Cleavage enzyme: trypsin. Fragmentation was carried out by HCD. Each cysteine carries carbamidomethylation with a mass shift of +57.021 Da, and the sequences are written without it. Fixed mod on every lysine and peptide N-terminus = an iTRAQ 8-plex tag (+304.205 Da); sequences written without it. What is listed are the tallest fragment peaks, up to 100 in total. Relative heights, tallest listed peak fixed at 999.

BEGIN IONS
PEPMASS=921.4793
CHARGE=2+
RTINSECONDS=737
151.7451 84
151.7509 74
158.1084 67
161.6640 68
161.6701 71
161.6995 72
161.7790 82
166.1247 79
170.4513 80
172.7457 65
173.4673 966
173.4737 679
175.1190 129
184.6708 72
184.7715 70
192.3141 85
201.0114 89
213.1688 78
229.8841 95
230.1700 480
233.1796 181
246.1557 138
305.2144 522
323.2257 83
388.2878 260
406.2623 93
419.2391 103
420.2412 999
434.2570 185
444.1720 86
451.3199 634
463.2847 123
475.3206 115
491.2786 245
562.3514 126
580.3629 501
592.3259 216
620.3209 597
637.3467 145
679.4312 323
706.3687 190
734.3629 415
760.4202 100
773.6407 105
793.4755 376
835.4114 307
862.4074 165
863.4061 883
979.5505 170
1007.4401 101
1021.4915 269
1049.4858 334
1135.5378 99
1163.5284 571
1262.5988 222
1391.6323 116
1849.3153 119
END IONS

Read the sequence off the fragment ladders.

The uncharged mass of the precursor at m/z 921.4793 (2+) is 1840.944 Da.

y ladder (C-terminus first), start = water + proton (19.018):
y1 451.3199: +432.3021 = K(+304.21)
y2 580.3629: +129.0430 = E
y3 679.4312: +99.0683 = V
y4 793.4755: +114.0443 = N
y5 979.5505: +186.0750 = W
Interval from the last y ion to the full peptide (MH+): 862.40 = residues left unassigned

b series, read from the N-terminus, beginning at a proton (1.007):
b1 420.2412: +419.2339 = D with the terminal +304.21
b2 491.2786: +71.0374 = A
b3 620.3209: +129.0423 = E
b4 734.3629: +114.0420 = N
b5 863.4061: +129.0432 = E
b6 1049.4858: +186.0797 = W
b7 1163.5284: +114.0426 = N
b8 1262.5988: +99.0704 = V
b9 1391.6323: +129.0335 = E
Between the last b ion and the whole peptide (MH+ - H2O): 432.31 = K(+304.21)

Matched peptide: DAENEWNVEK. Calculated mass: 1840.942 Da.

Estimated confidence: 99%
Explained peaks:
451.3199	y1
580.3629	y2
679.4312	y3
793.4755	y4
979.5505	y5
420.2412	b1
491.2786	b2
620.3209	b3
734.3629	b4
863.4061	b5
1049.4858	b6
1163.5284	b7
1262.5988	b8
1391.6323	b9
562.3514	y2-H2O
463.2847	a2
592.3259	a3
706.3687	a4
835.4114	a5
1021.4915	a6
1135.5378	a7
444.1720	AENE internal
305.2144	tag ion